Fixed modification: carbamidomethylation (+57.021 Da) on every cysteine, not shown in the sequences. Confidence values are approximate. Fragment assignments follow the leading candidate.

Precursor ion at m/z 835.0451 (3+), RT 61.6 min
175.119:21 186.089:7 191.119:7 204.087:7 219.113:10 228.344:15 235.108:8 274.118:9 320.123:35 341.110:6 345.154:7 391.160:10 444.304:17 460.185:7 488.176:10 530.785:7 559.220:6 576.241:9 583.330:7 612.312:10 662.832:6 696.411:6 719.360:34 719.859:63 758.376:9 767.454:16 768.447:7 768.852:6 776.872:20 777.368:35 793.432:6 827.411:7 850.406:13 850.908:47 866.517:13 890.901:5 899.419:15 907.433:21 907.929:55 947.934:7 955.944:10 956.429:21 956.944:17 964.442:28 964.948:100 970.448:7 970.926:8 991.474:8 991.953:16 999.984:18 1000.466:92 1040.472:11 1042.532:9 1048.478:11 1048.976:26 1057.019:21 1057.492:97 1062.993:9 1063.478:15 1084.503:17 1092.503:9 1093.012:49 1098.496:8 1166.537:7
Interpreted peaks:
- 175.119: y1+ +R
- 444.304: y3+ +LR
- 719.360: y12++
- 776.872: y13++ +D
- 850.406: y14++ +F
- 907.433: y15++ +N
- 964.442: y16++ +N
- 1092.503: y19++ +ANA
- 320.123: b3+ +GDF
- 391.160: b4+ +A
- 576.241: b6+ +NA
- 758.376: y6-NH3+
- 1042.532: y9-NH3+
- 955.944: y16-NH3++
- 1048.478: y18-NH3++
- 488.176: b5-NH3+
- 559.220: b6-NH3+
- 777.368: y13++ M+1
- 1048.976: y18-NH3++ M+1
Best match: GDFANANNFDNTYGQVSEDLRR 90%
Elemental formula: C105H155N33O39
Theoretical neutral mass: 2502.1160 Da
Precursor error: -1.0 ppm
Cleavages seen: 9 of 21
From protein: Fibrinogen alpha chain (Fga, E9PV24)
Protein positions: 116-137
Taxon: Mus musculus
Precursor neutral mass: 2502.113 Da
Stretches of unproven order: G1-F3, N5-A6, N11-D19, L20-R21

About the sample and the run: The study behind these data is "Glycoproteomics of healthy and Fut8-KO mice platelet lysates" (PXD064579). Origin (species): Mus musculus. Platelet lysate proteins reduced, alkylated, trypsin digested, desalted on R3-C18 SPE, glycopeptides enriched by ZIC-HILIC-C8 SPE; nanoLC C18 75 min gradient, Orbitrap Exploris 480 positive mode DDA top10 HCD. Conditions of this sample: material: platelet lysate; extract: HILIC glycopeptide enrichment of tryptic peptides. Proteins were digested with trypsin. Measured on Orbitrap Exploris 480 (HCD).